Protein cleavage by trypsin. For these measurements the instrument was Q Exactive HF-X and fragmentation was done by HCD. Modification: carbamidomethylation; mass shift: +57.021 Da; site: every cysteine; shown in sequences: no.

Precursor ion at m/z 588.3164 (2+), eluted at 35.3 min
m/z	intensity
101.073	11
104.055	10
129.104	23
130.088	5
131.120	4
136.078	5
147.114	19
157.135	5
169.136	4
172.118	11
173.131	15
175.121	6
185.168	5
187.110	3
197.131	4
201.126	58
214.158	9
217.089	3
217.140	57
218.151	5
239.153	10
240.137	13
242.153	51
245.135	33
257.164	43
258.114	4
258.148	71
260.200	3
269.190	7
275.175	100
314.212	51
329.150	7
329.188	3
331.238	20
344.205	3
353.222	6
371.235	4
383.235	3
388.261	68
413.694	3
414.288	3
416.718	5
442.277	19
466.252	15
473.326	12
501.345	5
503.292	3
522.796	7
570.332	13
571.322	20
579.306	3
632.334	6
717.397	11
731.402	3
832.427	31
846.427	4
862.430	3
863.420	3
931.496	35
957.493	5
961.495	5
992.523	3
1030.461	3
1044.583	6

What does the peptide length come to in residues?
10 residues.

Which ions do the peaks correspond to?
ion	m/z
y1 +R	175.121
y4 +GKL	473.326
y6 +ED	717.397
y7 +D	832.427
y7^2	416.718
y8 +V	931.496
y8^2	466.252
y9 +L	1044.583
y9^2	522.796
b2 +ML	245.135
b3 +V	344.205
y5-NH3	571.322
a2	217.140
parent-H2O^2	579.306
Imm-M	104.055

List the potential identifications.
MLVDEDGKLR 0.99
Further peaks fit a co-eluting peptide: QDREVTDADVEENIK/3 at m/z 587.62, with y1 147.114, y2 260.200, y4 503.292, y5 632.334, y6 731.402, y7 846.427, b9 1030.461